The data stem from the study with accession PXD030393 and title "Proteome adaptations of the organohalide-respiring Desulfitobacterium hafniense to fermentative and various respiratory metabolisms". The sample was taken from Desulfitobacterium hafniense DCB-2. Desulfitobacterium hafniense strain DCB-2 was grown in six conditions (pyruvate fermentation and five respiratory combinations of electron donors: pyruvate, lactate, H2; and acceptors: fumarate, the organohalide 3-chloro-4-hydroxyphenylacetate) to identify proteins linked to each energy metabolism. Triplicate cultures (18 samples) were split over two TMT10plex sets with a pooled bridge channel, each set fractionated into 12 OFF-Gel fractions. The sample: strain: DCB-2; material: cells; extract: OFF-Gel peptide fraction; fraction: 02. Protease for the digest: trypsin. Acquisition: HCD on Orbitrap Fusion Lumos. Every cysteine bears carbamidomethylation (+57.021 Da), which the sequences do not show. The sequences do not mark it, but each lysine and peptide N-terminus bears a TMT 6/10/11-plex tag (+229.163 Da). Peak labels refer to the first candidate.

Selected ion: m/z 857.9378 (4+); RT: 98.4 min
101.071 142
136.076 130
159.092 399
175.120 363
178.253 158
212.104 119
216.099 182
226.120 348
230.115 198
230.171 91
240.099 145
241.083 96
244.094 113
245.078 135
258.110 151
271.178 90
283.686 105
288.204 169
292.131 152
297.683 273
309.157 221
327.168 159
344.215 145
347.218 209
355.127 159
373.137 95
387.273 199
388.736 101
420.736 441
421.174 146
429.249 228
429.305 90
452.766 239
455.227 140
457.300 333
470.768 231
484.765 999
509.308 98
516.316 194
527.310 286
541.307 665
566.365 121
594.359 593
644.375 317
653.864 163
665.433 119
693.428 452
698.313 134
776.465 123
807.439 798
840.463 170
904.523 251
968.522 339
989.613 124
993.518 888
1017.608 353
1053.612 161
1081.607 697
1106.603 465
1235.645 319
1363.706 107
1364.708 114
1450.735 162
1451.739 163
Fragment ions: 175.120 y1 | 288.204 y2 | 387.273 y3 | 516.316 y4 | 644.375 y5 | 807.439 y6 | 993.518 y7 | 1106.603 y8 | 1235.645 y9 | 1363.706 y10 | 1450.735 y11 | 344.215 b1 | 457.300 b2 | 594.359 b3 | 297.683 b3++ | 693.428 b4 | 347.218 b4++ | 840.463 b5 | 420.736 b5++ | 968.522 b6 | 484.765 b6++ | 1081.607 b7 | 541.307 b7++ | 653.864 b9++ | 271.178 y2-NH3 | 776.465 b5-CH4SO | 904.523 b6-CH4SO | 1017.608 b7-CH4SO | 429.305 a2 | 566.365 a3 | 665.433 a4 | 1053.612 a7 | 212.104 internal QT-H2O | 216.099 internal SQ | 226.120 internal PQ | 230.115 internal QT | 240.099 internal QE-H2O | 244.094 internal QD | 245.078 internal DE | 258.110 internal QE | 292.131 internal YQ | 309.157 internal PQT-H2O | 327.168 internal PQT | 355.127 internal QDE-H2O | 373.137 internal QDE | 421.174 internal YQE | 455.227 internal PQTQ | 698.313 internal PQTQQD | 101.071 imm Q | 136.076 imm Y | 159.092 imm W | 230.171 whole tag | 1364.708 y10 iso1 | 1451.739 y11 iso1
Leading candidate: NLHVM(+15.99)QLPQTQQDEASQELWYQEVLR (secure)
Modified residues: oxidation on M5 | Elemental formula: C147[13C]4H235N40[15N]O48S | Calculated monoisotopic mass: 3427.7033 Da | Error: +5.5 ppm | Bond coverage: 19 of 25 | Protein: 2-hydroxyglutaryl-CoA dehydratase D-component (Dhaf_3912, B8FSD9) | Residues: 122-147 | Observed mass: 3427.722 Da